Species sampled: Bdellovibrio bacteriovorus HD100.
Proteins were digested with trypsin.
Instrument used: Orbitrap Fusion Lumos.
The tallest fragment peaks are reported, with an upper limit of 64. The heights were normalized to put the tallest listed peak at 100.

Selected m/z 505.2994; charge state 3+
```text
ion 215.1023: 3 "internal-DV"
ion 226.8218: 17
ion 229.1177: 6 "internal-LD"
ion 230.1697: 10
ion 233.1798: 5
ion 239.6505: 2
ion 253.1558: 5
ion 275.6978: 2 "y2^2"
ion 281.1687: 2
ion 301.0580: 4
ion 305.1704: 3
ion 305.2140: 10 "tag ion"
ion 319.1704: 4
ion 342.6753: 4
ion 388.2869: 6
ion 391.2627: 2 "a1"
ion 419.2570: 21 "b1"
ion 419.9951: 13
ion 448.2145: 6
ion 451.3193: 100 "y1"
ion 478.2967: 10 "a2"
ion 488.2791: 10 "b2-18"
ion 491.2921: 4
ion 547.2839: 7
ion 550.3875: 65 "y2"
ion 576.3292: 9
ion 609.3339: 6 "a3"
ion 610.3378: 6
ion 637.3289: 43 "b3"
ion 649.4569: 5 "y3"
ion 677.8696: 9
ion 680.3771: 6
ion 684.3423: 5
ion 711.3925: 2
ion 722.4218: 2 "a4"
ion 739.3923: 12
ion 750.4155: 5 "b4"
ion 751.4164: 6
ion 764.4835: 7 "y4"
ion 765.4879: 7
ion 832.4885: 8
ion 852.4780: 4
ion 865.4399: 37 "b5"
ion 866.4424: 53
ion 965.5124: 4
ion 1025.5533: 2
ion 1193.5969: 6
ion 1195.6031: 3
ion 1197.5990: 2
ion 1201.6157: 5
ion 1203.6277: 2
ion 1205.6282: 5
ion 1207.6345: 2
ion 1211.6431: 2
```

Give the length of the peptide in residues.
The peptide is 8 residues long.

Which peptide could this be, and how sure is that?
(+304.21)-NSMLDVVK(+304.21)
Estimated probability: 0.98
Further peaks fit a co-eluting peptide: (+304.21)-WILDHVEGSR [z=3] - y3 319.1704, y4 448.2145, y5 547.2839, y6 684.3423, b4 832.4885